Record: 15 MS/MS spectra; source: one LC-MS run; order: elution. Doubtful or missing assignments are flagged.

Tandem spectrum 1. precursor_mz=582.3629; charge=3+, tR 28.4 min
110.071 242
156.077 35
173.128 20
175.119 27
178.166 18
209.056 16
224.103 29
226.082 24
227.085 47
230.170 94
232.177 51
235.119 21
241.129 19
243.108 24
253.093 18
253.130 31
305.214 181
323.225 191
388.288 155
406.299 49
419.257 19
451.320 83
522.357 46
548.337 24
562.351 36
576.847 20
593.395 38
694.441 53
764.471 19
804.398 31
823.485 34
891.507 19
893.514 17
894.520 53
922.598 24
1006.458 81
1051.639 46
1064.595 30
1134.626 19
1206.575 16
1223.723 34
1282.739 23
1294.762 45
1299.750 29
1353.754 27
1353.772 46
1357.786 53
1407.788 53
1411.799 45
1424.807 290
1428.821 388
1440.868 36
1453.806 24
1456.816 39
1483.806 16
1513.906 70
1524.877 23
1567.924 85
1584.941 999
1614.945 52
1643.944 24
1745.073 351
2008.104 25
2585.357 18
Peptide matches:
1. (tmtpro)-NK(tmtpro)AETAAK(tmtpro) | good
Modified residues: a TMTpro tag on the N-terminus, a TMTpro tag on K2 and a TMTpro tag on K8 | Molecular formula: C58[13C]21H136N14[15N]6O22 | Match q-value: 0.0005
Fragment ions: 305.21 [tag ion], 419.26 [b1], 451.32 [y1], 522.36 [y2], 576.85 [b5(2+)], 593.40 [y3], 694.44 [y4], 823.49 [y5], 894.52 [y6], 922.60 [b3], 1051.64 [b4], 1223.72 [b6], 1294.76 [b7], 1745.07 [parent]

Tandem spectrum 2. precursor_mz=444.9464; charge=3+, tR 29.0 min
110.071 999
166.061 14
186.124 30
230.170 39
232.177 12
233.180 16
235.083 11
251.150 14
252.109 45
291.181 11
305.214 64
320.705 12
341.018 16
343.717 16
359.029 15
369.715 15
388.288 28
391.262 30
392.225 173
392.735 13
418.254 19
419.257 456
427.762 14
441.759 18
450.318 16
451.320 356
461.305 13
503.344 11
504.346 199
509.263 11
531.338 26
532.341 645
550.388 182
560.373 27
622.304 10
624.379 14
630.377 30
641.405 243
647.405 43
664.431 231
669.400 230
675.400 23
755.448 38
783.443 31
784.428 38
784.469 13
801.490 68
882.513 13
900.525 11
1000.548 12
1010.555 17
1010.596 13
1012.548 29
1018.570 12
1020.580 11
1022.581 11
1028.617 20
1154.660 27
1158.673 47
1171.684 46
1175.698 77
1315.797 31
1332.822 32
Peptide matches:
1. (tmtpro)-NIHVGGK(tmtpro) | fair
Fragment ions: 110.07 [imm. H], 251.15 [internal IH], 305.21 [tag ion], 391.26 [a1], 392.74 [y5-NH3(2+)], 419.26 [b1], 441.76 [b6(2+)], 451.32 [y1], 504.35 [a2], 532.34 [b2], 641.41 [a3], 647.41 [y4-NH3], 664.43 [y4], 669.40 [b3], 784.47 [y5-NH3], 801.49 [y5], 882.51 [b6], 1332.82 [parent]

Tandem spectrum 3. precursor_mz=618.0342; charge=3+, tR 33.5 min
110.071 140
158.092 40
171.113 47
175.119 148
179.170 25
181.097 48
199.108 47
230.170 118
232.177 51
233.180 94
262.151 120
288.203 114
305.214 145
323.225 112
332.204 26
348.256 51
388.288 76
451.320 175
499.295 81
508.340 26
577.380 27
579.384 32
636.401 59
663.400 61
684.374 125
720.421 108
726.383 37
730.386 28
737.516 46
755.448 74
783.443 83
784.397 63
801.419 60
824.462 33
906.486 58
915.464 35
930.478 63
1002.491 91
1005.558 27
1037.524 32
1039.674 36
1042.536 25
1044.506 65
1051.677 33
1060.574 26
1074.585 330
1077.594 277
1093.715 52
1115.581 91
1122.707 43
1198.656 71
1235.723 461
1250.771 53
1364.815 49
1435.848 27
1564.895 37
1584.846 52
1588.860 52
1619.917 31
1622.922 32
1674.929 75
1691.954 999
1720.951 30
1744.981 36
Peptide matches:
1. (tmtpro)-K(tmtpro)ISNAQNAELR | firm
Modified residues: a TMTpro tag on the N-terminus and a TMTpro tag on K1 | Molecular formula: C67[13C]14H140N20[15N]4O24 | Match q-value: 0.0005 | Organism: Rattus norvegicus
Fragment ions: 158.09 [y1-NH3], 175.12 [y1], 288.20 [y2], 305.21 [tag ion], 730.39 [y6], 737.52 [b1], 784.40 [y7-NH3], 801.42 [y7], 915.46 [y8], 1002.49 [y9], 1051.68 [b4], 1115.58 [y10], 1122.71 [b5], 1250.77 [b6], 1364.82 [b7], 1435.85 [b8], 1564.90 [b9]

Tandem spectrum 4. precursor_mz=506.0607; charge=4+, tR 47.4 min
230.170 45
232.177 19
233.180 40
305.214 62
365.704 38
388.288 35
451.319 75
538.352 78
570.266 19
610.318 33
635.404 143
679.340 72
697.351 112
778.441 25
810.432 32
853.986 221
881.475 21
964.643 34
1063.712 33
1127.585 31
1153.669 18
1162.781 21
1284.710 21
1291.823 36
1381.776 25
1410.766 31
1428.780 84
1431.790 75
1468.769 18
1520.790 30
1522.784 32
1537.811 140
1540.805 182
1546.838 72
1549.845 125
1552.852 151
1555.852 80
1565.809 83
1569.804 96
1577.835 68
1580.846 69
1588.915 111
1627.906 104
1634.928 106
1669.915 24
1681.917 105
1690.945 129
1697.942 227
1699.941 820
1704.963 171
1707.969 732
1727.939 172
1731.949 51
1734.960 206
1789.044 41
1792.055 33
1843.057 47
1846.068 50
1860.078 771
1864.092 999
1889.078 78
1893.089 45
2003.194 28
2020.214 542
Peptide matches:
1. (tmtpro)-K(tmtpro)LNVVEQEK(tmtpro) with a sodium ion in place of a proton (+21.982 Da) (unlocalised) | tentative
Fragment ions: 305.21 [tag ion], 365.70 [y3(2+)], 451.32 [y1], 964.64 [b3], 1063.71 [b4], 1162.78 [b5], 1284.71 [y8], 1291.82 [b6]

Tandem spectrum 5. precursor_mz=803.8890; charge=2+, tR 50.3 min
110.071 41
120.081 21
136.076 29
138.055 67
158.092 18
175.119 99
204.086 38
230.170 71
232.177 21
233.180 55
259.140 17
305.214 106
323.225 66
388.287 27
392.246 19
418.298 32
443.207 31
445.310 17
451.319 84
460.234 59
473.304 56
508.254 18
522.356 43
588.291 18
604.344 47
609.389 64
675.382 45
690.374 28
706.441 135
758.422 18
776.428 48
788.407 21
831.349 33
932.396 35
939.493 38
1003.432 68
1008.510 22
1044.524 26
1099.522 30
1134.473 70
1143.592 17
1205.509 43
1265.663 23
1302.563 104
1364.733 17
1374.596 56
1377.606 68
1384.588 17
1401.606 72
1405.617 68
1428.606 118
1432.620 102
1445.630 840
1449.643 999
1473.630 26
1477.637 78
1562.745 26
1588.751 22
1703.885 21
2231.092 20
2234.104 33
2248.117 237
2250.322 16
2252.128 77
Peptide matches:
1. (tmtpro)-PAMATYC(cam)MTTR | good
Modified residues: a TMTpro tag on the N-terminus and carbamidomethylation on C7 | Molecular formula: C61[13C]7H112N16[15N]2O20S3 | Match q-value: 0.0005 | Organism: Rattus norvegicus
Fragment ions: 136.08 [imm. Y], 158.09 [y1-NH3], 175.12 [y1], 259.14 [y2-NH3], 305.21 [tag ion], 445.31 [a2], 473.30 [b2], 508.25 [y4], 604.34 [b3], 675.38 [b4], 758.42 [b5-H2O], 776.43 [b5], 831.35 [y6], 932.40 [y7], 939.49 [b6], 1003.43 [y8], 1099.52 [b7], 1134.47 [y9], 1205.51 [y10]

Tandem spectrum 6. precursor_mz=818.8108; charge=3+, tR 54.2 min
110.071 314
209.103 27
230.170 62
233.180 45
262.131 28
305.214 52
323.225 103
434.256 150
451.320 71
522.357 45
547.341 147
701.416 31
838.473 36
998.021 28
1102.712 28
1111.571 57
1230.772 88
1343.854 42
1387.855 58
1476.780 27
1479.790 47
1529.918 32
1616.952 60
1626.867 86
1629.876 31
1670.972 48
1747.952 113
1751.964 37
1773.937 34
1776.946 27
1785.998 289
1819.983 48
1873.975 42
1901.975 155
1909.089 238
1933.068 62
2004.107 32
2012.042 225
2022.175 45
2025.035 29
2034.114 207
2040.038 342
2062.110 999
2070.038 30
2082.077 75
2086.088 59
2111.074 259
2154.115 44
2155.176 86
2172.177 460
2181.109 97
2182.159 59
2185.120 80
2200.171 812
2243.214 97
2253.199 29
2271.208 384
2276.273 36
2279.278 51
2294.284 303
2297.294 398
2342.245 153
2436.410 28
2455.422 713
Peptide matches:
1. (tmtpro)-ELWEK(tmtpro)DQLFIAK(tmtpro) and a sodium ion in place of a proton (+21.982 Da), position not fixed by the fragments | speculative
Fragment ions: 305.21 [tag ion], 434.26 [b1], 451.32 [y1], 522.36 [y2], 547.34 [b2], 1819.98 [b9], 1933.07 [b10], 2004.11 [b11]

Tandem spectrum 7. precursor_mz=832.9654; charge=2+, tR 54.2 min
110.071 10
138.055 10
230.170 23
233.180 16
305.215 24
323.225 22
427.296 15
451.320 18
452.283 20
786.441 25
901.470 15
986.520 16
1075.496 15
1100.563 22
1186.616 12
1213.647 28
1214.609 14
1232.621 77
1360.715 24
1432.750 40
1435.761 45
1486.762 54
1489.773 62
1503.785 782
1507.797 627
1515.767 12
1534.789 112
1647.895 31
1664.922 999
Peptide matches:
1. (tmtpro)-FLNAENAQK(tmtpro) with a sodium ion in place of a proton (+21.982 Da) (unlocalised) | tentative
Fragment ions: 305.22 [tag ion], 451.32 [y1], 452.28 [b1], 901.47 [b5], 986.52 [y6], 1100.56 [y7], 1186.62 [a8], 1213.65 [y8], 1214.61 [b8], 1664.92 [parent]

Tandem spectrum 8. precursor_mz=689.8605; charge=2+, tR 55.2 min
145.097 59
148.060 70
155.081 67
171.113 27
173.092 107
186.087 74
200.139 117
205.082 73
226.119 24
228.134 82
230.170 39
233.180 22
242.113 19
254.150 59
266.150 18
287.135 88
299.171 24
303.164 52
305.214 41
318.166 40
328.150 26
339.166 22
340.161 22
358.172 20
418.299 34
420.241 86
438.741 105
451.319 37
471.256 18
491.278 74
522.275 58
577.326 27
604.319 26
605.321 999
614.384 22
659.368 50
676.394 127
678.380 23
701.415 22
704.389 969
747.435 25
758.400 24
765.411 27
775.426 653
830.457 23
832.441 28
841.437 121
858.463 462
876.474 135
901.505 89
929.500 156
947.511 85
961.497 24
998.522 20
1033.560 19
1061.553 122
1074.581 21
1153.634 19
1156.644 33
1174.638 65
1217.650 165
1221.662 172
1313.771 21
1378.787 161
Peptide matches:
1. (tmtpro)-DANVATANLGE | firm
Modified residues: a TMTpro tag on the N-terminus | Molecular formula: C51[13C]7H96N14[15N]2O22 | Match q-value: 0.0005 | Organism: Rattus norvegicus
Fragment ions: 145.10 [internal AT-CO], 148.06 [y1], 155.08 [internal AT-H2O], 171.11 [internal VA], 173.09 [internal AT], 186.09 [internal AN], 200.14 [internal NL-CO], 205.08 [y2], 228.13 [internal NL], 287.14 [internal TAN], 299.17 [internal ANL], 305.21 [tag ion], 318.17 [y3], 358.17 [internal ATAN], 420.24 [b1], 491.28 [b2], 577.33 [a3], 605.32 [b3], 676.39 [a4], 704.39 [b4], 747.44 [a5], 758.40 [b5-NH3], 775.43 [b5], 858.46 [b6-H2O], 876.47 [b6], 929.50 [b7-H2O], 947.51 [b7], 1033.56 [a8], 1061.55 [b8], 1174.64 [b9]

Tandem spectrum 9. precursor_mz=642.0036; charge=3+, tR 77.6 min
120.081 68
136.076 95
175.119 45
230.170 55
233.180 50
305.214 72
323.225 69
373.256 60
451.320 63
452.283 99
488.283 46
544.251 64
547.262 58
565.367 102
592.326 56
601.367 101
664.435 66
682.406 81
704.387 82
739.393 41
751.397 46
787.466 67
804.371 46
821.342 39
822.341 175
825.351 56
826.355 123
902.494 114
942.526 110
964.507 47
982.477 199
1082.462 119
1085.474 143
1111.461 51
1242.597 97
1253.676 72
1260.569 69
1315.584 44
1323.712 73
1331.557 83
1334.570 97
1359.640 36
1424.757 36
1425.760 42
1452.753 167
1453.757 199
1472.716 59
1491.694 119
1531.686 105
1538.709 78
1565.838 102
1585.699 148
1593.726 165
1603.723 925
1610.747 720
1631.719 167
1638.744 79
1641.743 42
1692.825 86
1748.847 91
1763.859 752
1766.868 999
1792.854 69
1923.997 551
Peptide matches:
1. (tmtpro)-FLVYDYDSSGK(tmtpro) with a sodium ion in place of a proton (+21.982 Da); the site is not settled | tentative
Fragment ions: 120.08 [imm. F], 136.08 [imm. Y], 305.21 [tag ion], 451.32 [y1], 452.28 [b1], 565.37 [b2], 664.44 [b3], 682.41 [y4], 942.53 [b5], 982.48 [y6], 1242.60 [b7], 1260.57 [y8], 1359.64 [y9], 1472.72 [y10], 1924.00 [parent]

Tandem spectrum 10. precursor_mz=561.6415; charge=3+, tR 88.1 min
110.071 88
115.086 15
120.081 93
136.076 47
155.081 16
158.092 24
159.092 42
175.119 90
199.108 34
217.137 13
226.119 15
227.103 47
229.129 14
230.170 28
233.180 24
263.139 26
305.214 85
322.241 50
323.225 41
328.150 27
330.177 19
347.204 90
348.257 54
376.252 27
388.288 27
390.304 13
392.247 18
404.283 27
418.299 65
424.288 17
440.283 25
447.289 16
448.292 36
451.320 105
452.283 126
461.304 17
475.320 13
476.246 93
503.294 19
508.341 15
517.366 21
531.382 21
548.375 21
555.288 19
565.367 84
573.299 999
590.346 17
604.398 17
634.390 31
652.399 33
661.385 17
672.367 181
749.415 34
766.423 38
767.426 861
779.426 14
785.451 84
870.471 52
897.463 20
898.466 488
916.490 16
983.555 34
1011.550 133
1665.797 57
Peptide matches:
1. (tmtpro)-FLSDMLVPETAR | firm
Modified residues: a TMTpro tag on the N-terminus | Molecular formula: C69[13C]7H124N16[15N]2O22S | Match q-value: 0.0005 | Organism: Rattus norvegicus
Fragment ions: 120.08 [imm. F], 158.09 [y1-NH3], 175.12 [y1], 199.11 [internal PE-CO], 227.10 [internal PE], 229.13 [y2-NH3], 305.21 [tag ion], 328.15 [internal PET], 330.18 [y3-NH3], 347.20 [y3], 424.29 [a1], 452.28 [b1], 476.25 [y4], 555.29 [y5-H2O], 565.37 [b2], 573.30 [y5], 634.39 [b3-H2O], 652.40 [b3], 672.37 [y6], 749.42 [b4-H2O], 767.43 [b4], 785.45 [y7], 870.47 [a5], 898.47 [b5], 916.49 [y8], 983.56 [a6], 1011.55 [b6]

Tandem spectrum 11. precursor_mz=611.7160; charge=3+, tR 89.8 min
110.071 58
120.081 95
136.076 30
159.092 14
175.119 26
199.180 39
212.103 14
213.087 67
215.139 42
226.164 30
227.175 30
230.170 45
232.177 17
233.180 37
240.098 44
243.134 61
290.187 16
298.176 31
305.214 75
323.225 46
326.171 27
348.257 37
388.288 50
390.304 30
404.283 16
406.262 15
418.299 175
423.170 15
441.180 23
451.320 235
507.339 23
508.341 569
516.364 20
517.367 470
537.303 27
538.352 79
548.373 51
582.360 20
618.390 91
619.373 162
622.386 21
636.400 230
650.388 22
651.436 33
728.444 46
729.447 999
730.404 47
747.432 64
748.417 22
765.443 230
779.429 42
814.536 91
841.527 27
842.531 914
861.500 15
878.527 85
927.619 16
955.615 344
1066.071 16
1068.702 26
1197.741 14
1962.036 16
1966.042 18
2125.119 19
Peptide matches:
1. (tmtpro)-IVPN(deam)ILLEQGK(tmtpro) | firm
Modified residues: a TMTpro tag on the N-terminus, deamidation on N4 and a TMTpro tag on K11 | Molecular formula: C72[13C]14H147N15[15N]4O23 | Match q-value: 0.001
Fragment ions: 199.18 [internal IL-CO], 213.09 [internal PN(deam)], 215.14 [internal LE-CO], 226.16 [y1(2+)], 227.18 [internal IL], 243.13 [internal LE], 305.21 [tag ion], 326.17 [internal PN(deam)I], 390.30 [a1], 418.30 [b1], 451.32 [y1], 508.34 [y2], 517.37 [b2], 618.39 [y3-H2O], 619.37 [y3-NH3], 636.40 [y3], 729.45 [b4], 747.43 [y4-H2O], 748.42 [y4-NH3], 765.44 [y4], 814.54 [a5], 842.53 [b5], 861.50 [y5-NH3], 878.53 [y5], 927.62 [a6], 955.62 [b6], 1068.70 [b7], 1197.74 [b8]

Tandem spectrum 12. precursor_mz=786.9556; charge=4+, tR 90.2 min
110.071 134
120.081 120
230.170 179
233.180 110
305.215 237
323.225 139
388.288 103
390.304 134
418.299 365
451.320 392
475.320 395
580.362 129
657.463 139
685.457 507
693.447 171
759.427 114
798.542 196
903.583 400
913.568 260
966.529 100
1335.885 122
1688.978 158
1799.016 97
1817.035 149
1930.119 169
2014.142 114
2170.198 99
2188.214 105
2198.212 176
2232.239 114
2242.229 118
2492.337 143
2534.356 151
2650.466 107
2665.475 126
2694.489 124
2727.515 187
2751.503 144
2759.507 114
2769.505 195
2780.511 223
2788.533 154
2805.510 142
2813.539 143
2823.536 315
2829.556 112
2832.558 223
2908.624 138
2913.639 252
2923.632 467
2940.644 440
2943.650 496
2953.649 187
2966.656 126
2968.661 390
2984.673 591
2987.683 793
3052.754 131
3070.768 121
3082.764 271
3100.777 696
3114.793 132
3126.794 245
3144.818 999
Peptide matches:
1. (tmtpro)-IGPILDNSTLQSEVK(tmtpro)PILEK(tmtpro) with a calcium ion in place of two protons (+37.947 Da); the site is not settled | good
Fragment ions: 305.22 [tag ion], 390.30 [a1], 418.30 [b1], 451.32 [y1], 475.32 [b2], 580.36 [y2], 657.46 [a4], 685.46 [b4], 693.45 [y3], 798.54 [b5], 903.58 [y5], 913.57 [b6], 1335.89 [y6], 1688.98 [y9], 1799.02 [y10-H2O], 1817.04 [y10], 1930.12 [y11], 2014.14 [y12-NH3], 2232.24 [y14], 2242.23 [b15], 2694.49 [b19], 2727.52 [y19], 3144.82 [parent]

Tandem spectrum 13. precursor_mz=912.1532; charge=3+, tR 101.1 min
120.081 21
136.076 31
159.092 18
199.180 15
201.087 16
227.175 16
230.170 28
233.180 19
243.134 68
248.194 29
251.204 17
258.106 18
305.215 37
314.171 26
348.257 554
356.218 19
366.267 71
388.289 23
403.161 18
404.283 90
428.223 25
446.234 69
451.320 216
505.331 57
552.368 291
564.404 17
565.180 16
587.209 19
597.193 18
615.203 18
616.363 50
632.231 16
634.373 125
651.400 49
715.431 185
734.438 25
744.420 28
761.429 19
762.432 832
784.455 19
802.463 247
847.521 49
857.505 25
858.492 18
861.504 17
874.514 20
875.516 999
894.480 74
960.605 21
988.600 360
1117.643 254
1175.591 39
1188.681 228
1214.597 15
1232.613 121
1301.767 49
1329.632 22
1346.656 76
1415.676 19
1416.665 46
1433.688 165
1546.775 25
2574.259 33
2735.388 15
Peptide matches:
1. (tmtpro)-VTEQLIEAISNGD(-h2o)FESYTK(tmtpro) | tentative
2. (tmtpro)-VTEQLIEAISNGDFE(-h2o)SYTK(tmtpro) | speculative
Too few site-determining ions to place the modification firmly.
Organism: Rattus norvegicus
Fragment ions for the first candidate: 120.08 [imm. F], 136.08 [imm. Y], 199.18 [internal LI-CO], 201.09 [internal EA], 227.18 [internal LI], 243.13 [internal IE], 305.22 [tag ion], 314.17 [internal IEA], 356.22 [internal LIE], 404.28 [b1], 451.32 [y1], 505.33 [b2], 552.37 [y2], 616.36 [b3-H2O], 634.37 [b3], 715.43 [y3], 734.44 [a4], 744.42 [b4-H2O], 762.43 [b4], 784.46 [y4-H2O], 802.46 [y4], 847.52 [a5], 857.51 [b5-H2O], 858.49 [b5-NH3], 875.52 [b5], 960.61 [a6], 988.60 [b6], 1117.64 [b7], 1175.59 [y7], 1188.68 [b8], 1214.60 [y8-H2O], 1232.61 [y8], 1301.77 [b9], 1329.63 [y9-NH3], 1346.66 [y9], 1415.68 [y10-H2O], 1416.67 [y10-NH3], 1433.69 [y10], 1546.78 [y11]

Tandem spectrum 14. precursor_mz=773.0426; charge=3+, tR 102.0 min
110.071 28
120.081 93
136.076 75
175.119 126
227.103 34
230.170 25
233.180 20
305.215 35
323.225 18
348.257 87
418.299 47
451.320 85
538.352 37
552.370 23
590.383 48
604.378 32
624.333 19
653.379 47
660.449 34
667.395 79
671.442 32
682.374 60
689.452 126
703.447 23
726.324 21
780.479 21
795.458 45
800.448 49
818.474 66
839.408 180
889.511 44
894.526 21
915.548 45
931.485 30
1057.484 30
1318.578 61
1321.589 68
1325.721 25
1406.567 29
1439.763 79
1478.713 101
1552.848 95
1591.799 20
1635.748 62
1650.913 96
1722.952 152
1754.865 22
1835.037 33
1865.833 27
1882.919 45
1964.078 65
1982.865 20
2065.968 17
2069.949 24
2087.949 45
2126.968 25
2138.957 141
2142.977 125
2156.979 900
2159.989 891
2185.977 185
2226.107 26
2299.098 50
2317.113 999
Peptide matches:
1. (tmtpro)-FTELVC(cam)SLSDIYQMER plus a sodium ion in place of a proton (+21.982 Da), site not determined | good
Organism: Rattus norvegicus
Fragment ions: 120.08 [imm. F], 136.08 [imm. Y], 175.12 [y1], 305.22 [tag ion], 682.37 [b3], 726.32 [y5], 795.46 [b4], 839.41 [y6], 894.53 [b5], 1406.57 [y11-NH3], 1478.71 [b10], 1591.80 [b11], 1635.75 [y13], 1754.87 [b12], 1865.83 [y15], 1882.92 [b13], 2317.11 [parent]

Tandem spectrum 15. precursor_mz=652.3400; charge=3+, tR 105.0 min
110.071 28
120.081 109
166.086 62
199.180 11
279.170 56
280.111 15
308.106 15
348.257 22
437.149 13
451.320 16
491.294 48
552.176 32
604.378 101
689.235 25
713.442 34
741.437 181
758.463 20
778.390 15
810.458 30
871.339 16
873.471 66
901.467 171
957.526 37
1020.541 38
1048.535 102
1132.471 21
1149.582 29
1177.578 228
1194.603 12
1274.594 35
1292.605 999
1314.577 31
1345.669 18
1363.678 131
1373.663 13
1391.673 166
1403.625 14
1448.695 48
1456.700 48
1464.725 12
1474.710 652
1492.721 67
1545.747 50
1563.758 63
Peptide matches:
1. (tmtpro)-WIHC(cam)FEDVTAIIF | firm
Modified residues: a TMTpro tag on the N-terminus and carbamidomethylation on C4 | Molecular formula: C87[13C]7H136N18[15N]2O23S | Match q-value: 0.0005 | Organism: Rattus norvegicus
Fragment ions: 110.07 [imm. H], 120.08 [imm. F], 166.09 [y1], 279.17 [y2], 280.11 [internal C(cam)F-CO], 308.11 [internal C(cam)F], 437.15 [internal C(cam)FE], 491.29 [b1], 552.18 [internal C(cam)FED], 604.38 [b2], 713.44 [a3], 741.44 [b3], 873.47 [a4], 901.47 [b4], 1020.54 [a5], 1048.54 [b5], 1149.58 [a6], 1177.58 [b6], 1274.59 [b7-H2O], 1292.61 [b7], 1363.68 [a8], 1373.66 [b8-H2O], 1391.67 [b8], 1464.73 [y12], 1474.71 [b9-H2O], 1492.72 [b9], 1545.75 [b10-H2O], 1563.76 [b10]

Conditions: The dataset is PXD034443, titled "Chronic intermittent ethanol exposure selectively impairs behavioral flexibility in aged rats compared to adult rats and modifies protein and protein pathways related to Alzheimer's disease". Sample: Rattus norvegicus. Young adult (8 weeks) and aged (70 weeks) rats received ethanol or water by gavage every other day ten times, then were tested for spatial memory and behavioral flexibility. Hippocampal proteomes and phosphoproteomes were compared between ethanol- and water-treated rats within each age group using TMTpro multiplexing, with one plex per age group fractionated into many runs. The sample: material: hippocampus; time: aged (70 weeks old at start); tmt mix: ethanol gavage and water gavage rats; fraction: 10. The digesting enzyme was trypsin. Source instrument: Q Exactive HF.